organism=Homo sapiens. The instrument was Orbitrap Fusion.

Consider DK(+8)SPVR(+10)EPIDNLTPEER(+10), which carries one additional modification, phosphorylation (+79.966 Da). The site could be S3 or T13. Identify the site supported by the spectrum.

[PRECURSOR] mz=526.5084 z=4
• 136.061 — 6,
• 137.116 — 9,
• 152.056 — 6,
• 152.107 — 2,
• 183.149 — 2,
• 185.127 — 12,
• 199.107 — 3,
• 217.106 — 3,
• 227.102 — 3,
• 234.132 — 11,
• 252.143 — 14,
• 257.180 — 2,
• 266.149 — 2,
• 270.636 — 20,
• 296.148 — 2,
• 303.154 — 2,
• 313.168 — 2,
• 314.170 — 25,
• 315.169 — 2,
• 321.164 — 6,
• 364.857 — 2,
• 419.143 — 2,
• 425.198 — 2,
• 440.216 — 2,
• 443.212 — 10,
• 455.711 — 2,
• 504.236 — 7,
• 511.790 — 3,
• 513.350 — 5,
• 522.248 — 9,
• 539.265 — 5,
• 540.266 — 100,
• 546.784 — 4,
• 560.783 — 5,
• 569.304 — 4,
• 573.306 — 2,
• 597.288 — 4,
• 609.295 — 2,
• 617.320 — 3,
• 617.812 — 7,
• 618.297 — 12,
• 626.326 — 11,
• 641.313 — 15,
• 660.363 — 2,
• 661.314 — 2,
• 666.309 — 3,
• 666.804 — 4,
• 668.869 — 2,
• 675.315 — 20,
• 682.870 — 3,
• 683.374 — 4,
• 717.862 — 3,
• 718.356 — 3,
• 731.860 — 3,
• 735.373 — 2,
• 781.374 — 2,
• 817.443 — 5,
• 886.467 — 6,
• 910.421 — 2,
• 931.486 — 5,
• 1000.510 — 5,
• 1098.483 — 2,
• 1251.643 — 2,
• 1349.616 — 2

The ions b10 2+ at 618.297, y5 at 641.313 and b11 2+ at 675.315 fit S3 and not T13. The peptide is DK(+8)S(ph)PVR(+10)EPIDNLTPEER(+10); the site is S3.

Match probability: 99%
Peak labels: {"185.13": "y1", "314.17": "y2", "443.21": "y3", "540.27": "y4", "270.64": "y4 2+", "641.31": "y5", "321.16": "y5 2+", "252.14": "b2", "419.14": "b3", "781.37": "b6", "910.42": "b7", "455.71": "b7 2+", "504.24": "b8 2+", "560.78": "b9 2+", "618.30": "b10 2+", "1349.62": "b11", "675.32": "b11 2+", "731.86": "b12 2+", "425.20": "y3-H2O", "234.13": "b2-H2O", "511.79": "b9-H3PO4 2+", "569.30": "b10-H3PO4 2+", "609.30": "b10-H2O 2+", "1251.64": "b11-H3PO4", "626.33": "b11-H3PO4 2+", "666.31": "b11-H2O 2+", "666.80": "b11-NH3 2+", "682.87": "b12-H3PO4 2+", "522.25": "parent-NH3 4+", "199.11": "TP internal", "227.10": "EP internal", "440.22": "PIDN internal", "315.17": "y2 13C", "683.37": "b12-H3PO4 2+ 13C"}